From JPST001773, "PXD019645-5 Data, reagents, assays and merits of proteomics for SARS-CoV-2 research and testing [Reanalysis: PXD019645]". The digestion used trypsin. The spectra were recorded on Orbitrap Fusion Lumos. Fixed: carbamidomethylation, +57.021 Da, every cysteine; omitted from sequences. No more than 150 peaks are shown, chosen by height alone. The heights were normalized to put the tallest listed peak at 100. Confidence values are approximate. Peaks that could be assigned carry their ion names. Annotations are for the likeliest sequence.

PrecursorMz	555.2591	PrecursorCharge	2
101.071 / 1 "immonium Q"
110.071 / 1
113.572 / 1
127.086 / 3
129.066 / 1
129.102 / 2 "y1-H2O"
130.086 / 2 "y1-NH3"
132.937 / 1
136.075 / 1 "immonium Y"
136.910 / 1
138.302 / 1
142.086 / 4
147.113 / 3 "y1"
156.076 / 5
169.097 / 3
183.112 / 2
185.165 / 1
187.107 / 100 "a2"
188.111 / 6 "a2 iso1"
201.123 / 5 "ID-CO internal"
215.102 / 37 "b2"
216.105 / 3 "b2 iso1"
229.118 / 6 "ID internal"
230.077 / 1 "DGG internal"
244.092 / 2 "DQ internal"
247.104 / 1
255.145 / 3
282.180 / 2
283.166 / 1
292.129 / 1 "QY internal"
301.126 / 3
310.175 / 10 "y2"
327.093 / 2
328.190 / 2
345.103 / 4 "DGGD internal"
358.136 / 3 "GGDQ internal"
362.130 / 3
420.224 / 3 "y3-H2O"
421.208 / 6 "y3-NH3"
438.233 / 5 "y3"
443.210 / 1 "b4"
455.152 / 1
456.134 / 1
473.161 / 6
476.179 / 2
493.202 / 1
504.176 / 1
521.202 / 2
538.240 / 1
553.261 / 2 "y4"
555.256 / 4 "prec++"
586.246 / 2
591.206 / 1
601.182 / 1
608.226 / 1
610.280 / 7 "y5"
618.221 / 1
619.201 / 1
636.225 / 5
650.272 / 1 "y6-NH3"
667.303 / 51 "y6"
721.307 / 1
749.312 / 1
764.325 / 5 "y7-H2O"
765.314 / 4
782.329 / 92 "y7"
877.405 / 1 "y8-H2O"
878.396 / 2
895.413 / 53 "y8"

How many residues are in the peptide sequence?
10 residues long.

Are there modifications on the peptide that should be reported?
No modification to report.

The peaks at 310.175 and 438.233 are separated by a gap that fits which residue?
Peak-to-peak difference 128.058; matches glutamine (Q), residue mass 128.059.

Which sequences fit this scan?
DVIDGGDQYK - confident

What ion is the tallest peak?
That peak, m/z 187.107, is a2: the first 2 residues (DV), charge 1+, minus CO.

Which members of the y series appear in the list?
y1, y2, y3, y4, y5, y6, y7 and y8.

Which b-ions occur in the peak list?
b2 and b4.